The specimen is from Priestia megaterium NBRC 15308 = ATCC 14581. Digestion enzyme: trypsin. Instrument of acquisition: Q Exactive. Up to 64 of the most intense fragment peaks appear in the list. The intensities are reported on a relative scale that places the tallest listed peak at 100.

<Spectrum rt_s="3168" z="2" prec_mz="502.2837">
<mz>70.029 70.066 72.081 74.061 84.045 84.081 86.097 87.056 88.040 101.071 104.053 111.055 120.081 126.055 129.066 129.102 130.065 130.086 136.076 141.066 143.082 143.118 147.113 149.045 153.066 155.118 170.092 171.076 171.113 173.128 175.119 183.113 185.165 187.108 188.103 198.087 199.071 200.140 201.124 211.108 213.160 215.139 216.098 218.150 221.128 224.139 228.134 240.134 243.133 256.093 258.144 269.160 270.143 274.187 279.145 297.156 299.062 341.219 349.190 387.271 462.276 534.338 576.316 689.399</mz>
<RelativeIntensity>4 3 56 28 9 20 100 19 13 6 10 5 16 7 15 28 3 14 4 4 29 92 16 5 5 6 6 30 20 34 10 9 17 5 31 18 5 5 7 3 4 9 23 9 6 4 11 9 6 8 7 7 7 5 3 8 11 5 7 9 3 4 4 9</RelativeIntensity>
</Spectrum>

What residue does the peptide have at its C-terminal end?
Lysine, written K.

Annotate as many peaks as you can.
147.113: y1+ +K, 218.150: y2+ +A, 349.190: y3+ +M, 462.276: y4+ +L, 576.316: y5+ +N, 689.399: y6+ +L, 216.098: b2+ +NT, 129.102: y1-H2O+, 130.086: y1-NH3+, 200.140: y2-H2O+, 201.124: y2-NH3+, 198.087: b2-H2O+, 199.071: b2-NH3+, 297.156: b3-H2O+, 87.056: a1+, 188.103: a2+, 341.219: internal-LNL, 72.081: imm V, 74.061: imm T, 84.081: imm K-NH3, 86.097: imm L/I, 104.053: imm M

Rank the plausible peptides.
NTVLNLMAK
Reliability: very high
Lower-ranked matches: none in contention

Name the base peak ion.
Identity of m/z 86.097: imm L/I - the immonium ion of leucine or isoleucine.

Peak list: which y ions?
y1, y2, y3, y4, y5 and y6.